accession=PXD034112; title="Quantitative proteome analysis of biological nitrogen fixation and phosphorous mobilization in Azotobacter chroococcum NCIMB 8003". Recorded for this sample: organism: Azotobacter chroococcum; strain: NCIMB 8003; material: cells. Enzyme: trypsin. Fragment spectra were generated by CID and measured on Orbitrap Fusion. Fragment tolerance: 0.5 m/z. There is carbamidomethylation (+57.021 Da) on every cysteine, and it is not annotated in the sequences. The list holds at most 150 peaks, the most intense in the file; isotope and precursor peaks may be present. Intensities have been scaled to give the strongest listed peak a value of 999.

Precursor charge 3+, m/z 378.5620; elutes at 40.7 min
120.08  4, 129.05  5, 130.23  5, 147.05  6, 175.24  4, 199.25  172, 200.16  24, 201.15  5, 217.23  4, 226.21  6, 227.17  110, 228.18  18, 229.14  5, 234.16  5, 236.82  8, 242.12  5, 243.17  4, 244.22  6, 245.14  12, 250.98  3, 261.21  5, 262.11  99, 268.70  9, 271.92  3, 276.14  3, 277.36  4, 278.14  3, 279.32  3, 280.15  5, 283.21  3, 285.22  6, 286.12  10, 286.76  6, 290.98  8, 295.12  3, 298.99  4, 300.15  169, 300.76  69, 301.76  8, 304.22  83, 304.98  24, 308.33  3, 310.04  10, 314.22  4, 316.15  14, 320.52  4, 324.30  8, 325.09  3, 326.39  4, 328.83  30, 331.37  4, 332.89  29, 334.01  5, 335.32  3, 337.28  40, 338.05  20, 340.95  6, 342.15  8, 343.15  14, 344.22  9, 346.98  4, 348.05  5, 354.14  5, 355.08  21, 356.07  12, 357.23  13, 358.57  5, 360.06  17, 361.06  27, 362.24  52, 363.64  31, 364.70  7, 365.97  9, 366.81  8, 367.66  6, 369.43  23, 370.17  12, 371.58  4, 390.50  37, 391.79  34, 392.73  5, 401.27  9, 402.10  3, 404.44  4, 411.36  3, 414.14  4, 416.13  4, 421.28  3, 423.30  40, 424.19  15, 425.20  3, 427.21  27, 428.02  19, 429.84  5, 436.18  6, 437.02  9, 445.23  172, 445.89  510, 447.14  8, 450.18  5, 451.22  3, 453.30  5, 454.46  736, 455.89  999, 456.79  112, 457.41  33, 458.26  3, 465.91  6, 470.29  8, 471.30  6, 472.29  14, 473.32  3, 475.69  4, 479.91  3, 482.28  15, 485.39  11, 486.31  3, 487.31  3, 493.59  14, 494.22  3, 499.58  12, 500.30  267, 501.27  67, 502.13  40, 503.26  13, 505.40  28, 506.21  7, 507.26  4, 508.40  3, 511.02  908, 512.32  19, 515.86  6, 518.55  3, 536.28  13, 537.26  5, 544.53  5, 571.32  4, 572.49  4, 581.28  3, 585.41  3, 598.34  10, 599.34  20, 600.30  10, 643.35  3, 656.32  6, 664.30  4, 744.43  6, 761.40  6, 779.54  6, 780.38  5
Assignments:
- y3, 423.30
- y5²⁺, 332.89
- y6²⁺, 390.50
- y7²⁺, 454.46
- y8²⁺, 511.02
- b2, 227.17
- b3, 355.08
- b5²⁺, 300.15
- y7-H2O²⁺, 445.23
- b3-H2O, 337.28
- a2, 199.25
- y3 isotope, 424.19
Best hit: ILQDKLFEK
Confidence: almost certain
Modified residues: none | Elemental formula: C53H88N12O15 | Matched intensity: 42% | Bond coverage: 6 of 8 | Observed mass: 1132.664 Da | Residues whose order the peaks leave open: F7-K9